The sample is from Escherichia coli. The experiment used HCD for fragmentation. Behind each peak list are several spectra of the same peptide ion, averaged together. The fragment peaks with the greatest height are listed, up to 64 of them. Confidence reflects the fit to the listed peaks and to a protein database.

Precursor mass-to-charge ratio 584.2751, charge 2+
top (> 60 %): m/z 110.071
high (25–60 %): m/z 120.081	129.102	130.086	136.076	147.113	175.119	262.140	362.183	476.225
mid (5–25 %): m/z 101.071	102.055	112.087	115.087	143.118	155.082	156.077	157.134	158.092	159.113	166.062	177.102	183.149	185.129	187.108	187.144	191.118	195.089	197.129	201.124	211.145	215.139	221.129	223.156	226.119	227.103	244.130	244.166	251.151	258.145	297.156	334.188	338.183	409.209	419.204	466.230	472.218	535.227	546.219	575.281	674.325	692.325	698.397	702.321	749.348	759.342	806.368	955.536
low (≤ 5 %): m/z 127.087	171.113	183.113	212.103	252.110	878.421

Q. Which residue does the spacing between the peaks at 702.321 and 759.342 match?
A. gap=57.021; residue=glycine (G); residue mass=57.021

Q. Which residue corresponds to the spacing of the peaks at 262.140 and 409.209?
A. Between the peaks lies a gap of 147.069, matching phenylalanine (F), for which the residue mass is 147.068.

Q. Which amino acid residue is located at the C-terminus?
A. Lysine, written K.

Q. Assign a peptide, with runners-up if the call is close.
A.
1) Q[Gln->pyro-Glu]LHGGPEGFDK, 0.99

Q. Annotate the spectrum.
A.
- immonium E, 102.06
- immonium H, 110.07
- immonium F, 120.08
- internal GP-CO, 127.09
- y1-H2O, 129.10
- y1-NH3, 130.09
- y1, 147.11
- internal GP, 155.08
- internal HG, 195.09
- a2, 197.13
- internal GGP, 212.10
- internal LH-CO, 223.16
- internal PE, 227.10
- y2-H2O, 244.13
- internal LH, 251.15
- internal HGG, 252.11
- y2, 262.14
- a3, 334.19
- b3, 362.18
- y3, 409.21
- b4, 419.20
- y4, 466.23
- y9 2+, 472.22
- b5, 476.23
- internal PEGFD, 546.22
- a7, 674.33
- y6, 692.33
- b7, 702.32
- y7, 749.35
- b8, 759.34
- y8, 806.37

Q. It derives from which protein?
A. Aldose 1-epimerase (galM, P0A9C3), residues 102 to 112.